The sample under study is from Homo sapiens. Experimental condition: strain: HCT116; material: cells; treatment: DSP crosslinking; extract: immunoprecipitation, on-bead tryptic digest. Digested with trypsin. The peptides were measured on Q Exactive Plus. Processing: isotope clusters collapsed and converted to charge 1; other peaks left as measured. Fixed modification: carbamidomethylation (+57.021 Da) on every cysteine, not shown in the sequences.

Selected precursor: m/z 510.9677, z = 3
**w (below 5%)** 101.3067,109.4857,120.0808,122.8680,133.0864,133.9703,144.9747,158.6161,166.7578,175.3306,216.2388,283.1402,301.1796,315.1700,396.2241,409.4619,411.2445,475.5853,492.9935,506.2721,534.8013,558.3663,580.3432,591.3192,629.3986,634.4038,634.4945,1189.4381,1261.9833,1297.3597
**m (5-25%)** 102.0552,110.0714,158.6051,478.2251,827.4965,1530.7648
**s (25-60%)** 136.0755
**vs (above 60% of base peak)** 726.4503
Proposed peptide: YSVQLLTPANLLAK [fairly confident, 90%]
Mods: none; Molecular formula: C71H119N17O20; Intensity explained: 64%; Bond coverage: 6 of 13; Taxon: Homo sapiens
Peak identities: {"imm. Y": 136.0755, "internal-PAN": 283.1402, "internal-PANL": 396.2241, "b4": 478.2251, "y5": 558.3663, "internal-PANLLA": 580.3432, "b5": 591.3192, "y6": 629.3986, "y7": 726.4503, "y8": 827.4965}